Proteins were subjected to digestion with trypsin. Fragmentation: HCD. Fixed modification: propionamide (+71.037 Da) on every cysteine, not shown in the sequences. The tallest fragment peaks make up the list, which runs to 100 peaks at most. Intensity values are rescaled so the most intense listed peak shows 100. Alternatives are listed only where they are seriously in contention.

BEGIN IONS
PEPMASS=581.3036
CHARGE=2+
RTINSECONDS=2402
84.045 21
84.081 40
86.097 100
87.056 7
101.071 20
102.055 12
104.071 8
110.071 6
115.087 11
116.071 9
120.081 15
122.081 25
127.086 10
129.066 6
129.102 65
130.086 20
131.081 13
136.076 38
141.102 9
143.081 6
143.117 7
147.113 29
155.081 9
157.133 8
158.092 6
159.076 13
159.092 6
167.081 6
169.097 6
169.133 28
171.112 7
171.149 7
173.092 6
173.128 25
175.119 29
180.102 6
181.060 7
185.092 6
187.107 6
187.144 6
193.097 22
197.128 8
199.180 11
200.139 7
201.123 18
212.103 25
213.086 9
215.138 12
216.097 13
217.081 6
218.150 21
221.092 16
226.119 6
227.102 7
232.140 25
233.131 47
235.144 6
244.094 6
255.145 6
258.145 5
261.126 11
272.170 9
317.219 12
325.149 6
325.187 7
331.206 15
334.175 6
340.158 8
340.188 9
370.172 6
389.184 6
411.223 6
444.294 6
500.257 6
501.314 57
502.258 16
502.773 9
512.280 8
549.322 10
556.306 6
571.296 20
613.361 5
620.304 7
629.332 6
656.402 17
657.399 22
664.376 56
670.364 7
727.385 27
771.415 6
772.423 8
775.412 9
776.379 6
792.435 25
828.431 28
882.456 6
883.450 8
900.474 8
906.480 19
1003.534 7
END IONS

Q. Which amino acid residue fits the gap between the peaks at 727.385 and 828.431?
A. A residue mass of 101.048, that of threonine (T), matches the observed gap of 101.046.

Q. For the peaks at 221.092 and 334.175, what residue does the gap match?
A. Delta = 113.083; match: leucine or isoleucine (L/I) (residue mass 113.084).

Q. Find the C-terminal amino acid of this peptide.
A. It is arginine (R).

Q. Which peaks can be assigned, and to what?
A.
175.119  y1
272.170  y2
500.257  y4
571.296  y5
670.364  y6
727.385  y7
828.431  y8
221.092  b2
334.175  b3
158.092  y1-NH3
255.145  y2-NH3
193.097  a2
258.145  TGV internal
86.097  immonium L/I
87.056  immonium N
136.076  immonium Y

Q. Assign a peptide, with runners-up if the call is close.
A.
#1 GYLTGVANNPR [99%]

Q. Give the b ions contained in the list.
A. b2 and b3.

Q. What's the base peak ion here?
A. m/z 86.097: immonium L/I, the immonium ion of leucine or isoleucine.

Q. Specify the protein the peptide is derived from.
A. Vacuolar protein sorting-associated protein 54 (PANT1444_LOCUS10399, A0A7S0HPJ8, Phaeocystis antarctica), residues 9 to 19.